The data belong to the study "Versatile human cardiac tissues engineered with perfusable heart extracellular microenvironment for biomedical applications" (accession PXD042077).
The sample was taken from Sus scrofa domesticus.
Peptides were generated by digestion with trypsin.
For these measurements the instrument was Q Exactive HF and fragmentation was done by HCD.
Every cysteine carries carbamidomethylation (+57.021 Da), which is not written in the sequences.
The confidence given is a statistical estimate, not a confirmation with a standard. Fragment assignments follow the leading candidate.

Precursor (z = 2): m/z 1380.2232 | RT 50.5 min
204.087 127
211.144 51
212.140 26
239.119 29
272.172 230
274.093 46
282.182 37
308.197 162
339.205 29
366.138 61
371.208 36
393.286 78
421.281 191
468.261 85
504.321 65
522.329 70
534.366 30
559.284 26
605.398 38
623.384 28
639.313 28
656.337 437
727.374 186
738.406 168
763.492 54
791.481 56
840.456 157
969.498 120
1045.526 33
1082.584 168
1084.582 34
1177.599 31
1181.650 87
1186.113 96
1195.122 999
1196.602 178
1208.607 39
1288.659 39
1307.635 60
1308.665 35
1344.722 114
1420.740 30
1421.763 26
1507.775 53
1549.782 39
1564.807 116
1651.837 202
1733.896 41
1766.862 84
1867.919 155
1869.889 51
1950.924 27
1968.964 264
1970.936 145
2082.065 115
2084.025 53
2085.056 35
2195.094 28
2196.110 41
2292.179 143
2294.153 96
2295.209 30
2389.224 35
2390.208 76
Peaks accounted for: 272.172 is y2 +PR, 559.284 is y5 +SAE, 656.337 is y6 +P, 727.374 is y7 +A, 840.456 is y8 +L, 969.498 is y9 +E, 1082.584 is y10 +L, 1181.650 is y11 +V, 1344.722 is y12 +Y, 1507.775 is y13 +Y, 1564.807 is y14 +G, 1651.837 is y15 +S, 1766.862 is y16 +D, 1867.919 is y17 +T, 1968.964 is y18 +T, 2082.065 is y19 +L, 2195.094 is y20 +L, 2292.179 is y21 +P, 2389.224 is y22 +P, 1195.122 is y22++, 371.208 is b3 +LAW, 468.261 is b4 +P, 791.481 is b7 +PLL, 639.313 is y6-NH3, 1950.924 is y18-H2O, 1186.113 is y22-H2O++, 763.492 is a7, 211.144 is int. PL, 282.182 is int. LAP, 308.197 is int. PPL, 421.281 is int. PPLL, 522.329 is int. PPLLT, 2196.110 is y20 isotope, 2390.208 is y22 isotope
Sequence: LAWPPLLTTDSGYYVLELAPSAEPR, 0.99
Elemental formula: C129H195N29O38
Matched intensity: 73%
Bond coverage: 19 of 24
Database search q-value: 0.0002